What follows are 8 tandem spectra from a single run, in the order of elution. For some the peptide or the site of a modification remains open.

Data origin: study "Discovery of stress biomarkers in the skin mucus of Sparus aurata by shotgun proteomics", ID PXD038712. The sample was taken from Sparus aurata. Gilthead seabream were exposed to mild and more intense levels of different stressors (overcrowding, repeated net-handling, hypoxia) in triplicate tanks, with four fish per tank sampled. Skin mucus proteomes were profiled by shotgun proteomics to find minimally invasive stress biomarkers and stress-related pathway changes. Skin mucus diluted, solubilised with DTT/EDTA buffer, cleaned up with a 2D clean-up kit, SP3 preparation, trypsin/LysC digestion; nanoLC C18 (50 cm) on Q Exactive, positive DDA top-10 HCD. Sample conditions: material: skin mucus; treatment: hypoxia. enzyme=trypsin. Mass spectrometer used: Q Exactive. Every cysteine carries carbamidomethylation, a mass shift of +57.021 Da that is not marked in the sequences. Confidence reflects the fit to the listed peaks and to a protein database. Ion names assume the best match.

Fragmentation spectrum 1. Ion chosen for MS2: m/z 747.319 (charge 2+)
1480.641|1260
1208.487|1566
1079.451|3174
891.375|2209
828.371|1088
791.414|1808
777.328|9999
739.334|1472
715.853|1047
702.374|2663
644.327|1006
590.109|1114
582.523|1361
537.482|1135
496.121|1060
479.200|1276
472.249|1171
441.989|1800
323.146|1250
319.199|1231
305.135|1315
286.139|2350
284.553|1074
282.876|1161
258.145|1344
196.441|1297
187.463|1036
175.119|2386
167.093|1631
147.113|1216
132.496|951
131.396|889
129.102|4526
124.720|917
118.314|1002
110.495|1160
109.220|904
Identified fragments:
y1: 175.119
y4: 479.200
y7: 777.328
y8: 891.375
y10: 1079.451
y11: 1208.487
b3: 286.139
a3: 258.145
Match: DGLESTNPSNGCSR, fairly confident, 90%
Organism: Sparus aurata

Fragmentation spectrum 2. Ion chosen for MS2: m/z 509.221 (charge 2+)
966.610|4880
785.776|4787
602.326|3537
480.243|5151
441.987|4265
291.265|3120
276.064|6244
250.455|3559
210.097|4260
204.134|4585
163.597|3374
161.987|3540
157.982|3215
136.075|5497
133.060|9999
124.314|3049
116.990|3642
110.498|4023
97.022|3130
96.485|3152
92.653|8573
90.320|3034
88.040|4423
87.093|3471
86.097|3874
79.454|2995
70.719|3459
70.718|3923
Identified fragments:
y2: 204.134
y4: 480.243
b2: 276.064
a1: 88.040
immonium Y: 136.075
Match: DCYVFEGK, fairly confident, 90%

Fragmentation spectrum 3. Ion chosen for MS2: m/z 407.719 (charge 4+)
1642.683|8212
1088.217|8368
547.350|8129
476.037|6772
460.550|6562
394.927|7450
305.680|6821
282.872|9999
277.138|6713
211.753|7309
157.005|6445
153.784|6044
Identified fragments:
y5^2: 305.680
Match: VLSQTQVDFANHLR, tentative, 60%

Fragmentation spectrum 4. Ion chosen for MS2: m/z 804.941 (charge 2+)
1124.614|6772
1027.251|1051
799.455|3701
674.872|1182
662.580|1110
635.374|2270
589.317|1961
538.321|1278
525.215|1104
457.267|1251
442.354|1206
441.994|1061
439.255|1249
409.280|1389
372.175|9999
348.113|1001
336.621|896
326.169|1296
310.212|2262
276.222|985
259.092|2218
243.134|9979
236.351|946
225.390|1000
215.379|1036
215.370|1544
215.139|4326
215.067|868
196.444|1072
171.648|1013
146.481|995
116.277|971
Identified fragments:
y5: 589.317
y7: 799.455
y10: 1124.614
b2: 243.134
b3: 372.175
y12-H2O^2: 674.872
a2: 215.139
internal-EE: 259.092
internal-VPL: 310.212
internal-PEV: 326.169
internal-VPLV: 409.280
internal-IPEV: 439.255
internal-PLVVE: 538.321
internal-PEVPLV: 635.374
Match: IEEIPEVPLVVEDK, fairly confident, 90%
Organism: Sparus aurata

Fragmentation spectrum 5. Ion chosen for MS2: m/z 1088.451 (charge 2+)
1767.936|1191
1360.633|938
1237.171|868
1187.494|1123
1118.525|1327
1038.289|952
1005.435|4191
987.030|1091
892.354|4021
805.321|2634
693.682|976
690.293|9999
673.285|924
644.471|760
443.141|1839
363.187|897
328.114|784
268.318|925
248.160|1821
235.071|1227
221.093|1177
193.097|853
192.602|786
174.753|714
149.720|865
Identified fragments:
y2: 248.160
y3: 363.187
y6: 690.293
y7: 805.321
y8: 892.354
y9: 1005.435
y10: 1118.525
y12: 1360.633
b2: 221.093
a2: 193.097
internal-DPD: 328.114
internal-DPDD: 443.141
Match: GYFDEGM[Oxidation]NQILSDPDDDTK, confident, 99%
Organism: Sparus aurata

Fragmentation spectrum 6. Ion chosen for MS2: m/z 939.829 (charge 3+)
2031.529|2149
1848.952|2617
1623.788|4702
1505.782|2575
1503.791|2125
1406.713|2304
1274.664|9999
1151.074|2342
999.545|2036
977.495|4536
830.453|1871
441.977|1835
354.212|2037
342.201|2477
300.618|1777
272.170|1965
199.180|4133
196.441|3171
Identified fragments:
y2: 272.170
y8: 977.495
y11: 1274.664
b3: 342.201
a2: 199.180
internal-KQP: 354.212
Match: LLDFGNLSNLQVTQPTVGMNFKQPR, tentative, 60%

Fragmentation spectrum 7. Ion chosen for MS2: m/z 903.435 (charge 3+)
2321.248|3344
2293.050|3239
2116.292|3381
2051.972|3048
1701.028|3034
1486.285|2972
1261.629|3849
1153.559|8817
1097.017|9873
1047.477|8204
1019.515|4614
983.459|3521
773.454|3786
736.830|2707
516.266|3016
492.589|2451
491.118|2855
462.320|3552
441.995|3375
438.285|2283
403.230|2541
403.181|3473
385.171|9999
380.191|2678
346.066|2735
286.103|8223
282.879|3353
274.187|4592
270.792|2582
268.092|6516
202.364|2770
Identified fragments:
y2: 274.187
y3: 403.230
y7: 773.454
y9: 1019.515
y18^2: 1047.477
y19^2: 1097.017
y20^2: 1153.559
b4: 403.181
b5: 516.266
b3-H2O: 286.103
b4-H2O: 385.171
Match: DTSVIVEMDNSRNLDMDSIVAEVR, fairly confident, 90%

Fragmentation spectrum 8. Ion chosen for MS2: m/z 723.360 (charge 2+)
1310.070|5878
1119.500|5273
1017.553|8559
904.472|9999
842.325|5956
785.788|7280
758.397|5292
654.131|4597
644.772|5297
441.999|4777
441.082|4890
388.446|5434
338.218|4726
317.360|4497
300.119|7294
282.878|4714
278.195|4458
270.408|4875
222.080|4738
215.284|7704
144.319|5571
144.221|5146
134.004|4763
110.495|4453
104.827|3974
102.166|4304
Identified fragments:
y8: 904.472
y9: 1017.553
b3: 300.119
Match: [Acetyl]-AEGELDVDSLISR, fairly confident, 90%
Organism: Sparus aurata